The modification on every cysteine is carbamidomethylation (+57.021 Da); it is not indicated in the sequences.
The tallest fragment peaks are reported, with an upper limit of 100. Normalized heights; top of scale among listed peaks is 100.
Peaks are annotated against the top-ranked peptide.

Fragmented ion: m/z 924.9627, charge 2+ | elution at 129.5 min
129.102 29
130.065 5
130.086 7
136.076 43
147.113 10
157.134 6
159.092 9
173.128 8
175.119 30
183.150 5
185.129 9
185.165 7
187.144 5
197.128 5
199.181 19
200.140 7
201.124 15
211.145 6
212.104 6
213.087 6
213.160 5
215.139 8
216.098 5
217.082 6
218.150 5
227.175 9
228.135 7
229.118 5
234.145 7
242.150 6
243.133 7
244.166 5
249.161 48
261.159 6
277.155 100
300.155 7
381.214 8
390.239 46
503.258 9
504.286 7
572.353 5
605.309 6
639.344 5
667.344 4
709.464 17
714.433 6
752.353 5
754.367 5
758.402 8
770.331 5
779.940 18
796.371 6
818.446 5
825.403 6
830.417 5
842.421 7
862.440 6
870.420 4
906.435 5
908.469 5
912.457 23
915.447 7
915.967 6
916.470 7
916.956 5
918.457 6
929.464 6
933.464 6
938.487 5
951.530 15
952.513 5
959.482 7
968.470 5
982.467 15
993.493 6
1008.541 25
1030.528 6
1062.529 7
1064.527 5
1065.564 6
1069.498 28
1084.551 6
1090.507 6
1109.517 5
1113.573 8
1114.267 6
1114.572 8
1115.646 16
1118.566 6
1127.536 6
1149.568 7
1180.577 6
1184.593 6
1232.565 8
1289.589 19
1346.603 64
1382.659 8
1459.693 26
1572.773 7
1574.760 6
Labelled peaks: 129.102 is y1-H2O, 130.086 is y1-NH3, 136.076 is Y immonium, 147.113 is y1, 159.092 is W immonium, 199.181 is int(IL-CO), 216.098 is int(NT), 227.175 is int(IL), 228.135 is int(LGG), 234.145 is y2, 249.161 is a2, 277.155 is b2, 381.214 is y3, 390.239 is b3, 667.344 is y6, 915.967 is prec-H2O++, 916.470 is prec-H2O++ isotope, 982.467 is y8, 1069.498 is y9, 1232.565 is y10, 1289.589 is y11, 1346.603 is y12, 1459.693 is y13, 1572.773 is y14
Peptide: IYILGGYSWENTAFSK
Estimated confidence: near certain, 99%
Calculated mass: 1847.9094 Da
Error: +0.8 ppm
Intensity explained: 48%
Protein's organism: Homo sapiens
Neutral mass: 1847.911 Da
Stretches of unproven order: I1-Y2, W9-E10, N11-A13

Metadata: Sample species: Homo sapiens. The sample: material: glioblastoma cell line cells. Frag. method: HCD.